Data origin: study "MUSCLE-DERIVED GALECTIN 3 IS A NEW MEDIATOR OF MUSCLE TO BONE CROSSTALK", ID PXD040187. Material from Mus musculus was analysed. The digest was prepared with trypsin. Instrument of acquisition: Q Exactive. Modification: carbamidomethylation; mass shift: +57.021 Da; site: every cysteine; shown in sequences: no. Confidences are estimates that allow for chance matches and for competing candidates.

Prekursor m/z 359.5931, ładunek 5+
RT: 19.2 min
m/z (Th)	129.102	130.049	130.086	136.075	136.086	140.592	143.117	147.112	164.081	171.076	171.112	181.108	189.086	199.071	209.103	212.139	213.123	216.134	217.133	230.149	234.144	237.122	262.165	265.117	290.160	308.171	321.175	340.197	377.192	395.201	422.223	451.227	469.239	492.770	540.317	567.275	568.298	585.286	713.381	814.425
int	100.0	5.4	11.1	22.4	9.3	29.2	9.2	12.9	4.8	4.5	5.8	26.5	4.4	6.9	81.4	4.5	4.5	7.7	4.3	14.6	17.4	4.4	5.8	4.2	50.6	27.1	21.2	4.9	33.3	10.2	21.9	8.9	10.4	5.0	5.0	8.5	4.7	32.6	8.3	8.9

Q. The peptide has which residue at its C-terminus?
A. K (lysine).

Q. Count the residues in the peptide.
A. 17 residues.

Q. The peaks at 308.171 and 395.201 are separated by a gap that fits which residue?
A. A residue mass of 87.032, that of serine (S), matches the observed gap of 87.030.

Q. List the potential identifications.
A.
#1 HAVSEGTKAVTKYTSSK | 0.99

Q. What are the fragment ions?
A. y1-H2O at 129.102, b2 at 209.103, b3-H2O at 290.160, b4-H2O at 377.192, y5 at 585.286, b3 at 308.171, a2 at 181.108, Y immonium at 136.075, y4 at 422.223, y3 at 321.175, y2 at 234.144, int(TK) at 230.149, y1 at 147.112, y1-NH3 at 130.086, b4 at 395.201, int(AV-CO) at 143.117, y7 at 814.425, y5-H2O at 567.275, y6 at 713.381, y2-H2O at 216.134, int(AV) at 171.112, y9 2+ at 492.770, int(TS-H2O) at 171.076, int(TK-H2O) at 212.139, int(TS) at 189.086, int(YT-CO) at 237.122, int(YT) at 265.117

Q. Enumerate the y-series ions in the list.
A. y1, y2, y3, y4, y5, y6, y7 and y9.

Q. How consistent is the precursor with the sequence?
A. That is an error of -1.6 ppm, since the calculated m/z is 359.5937.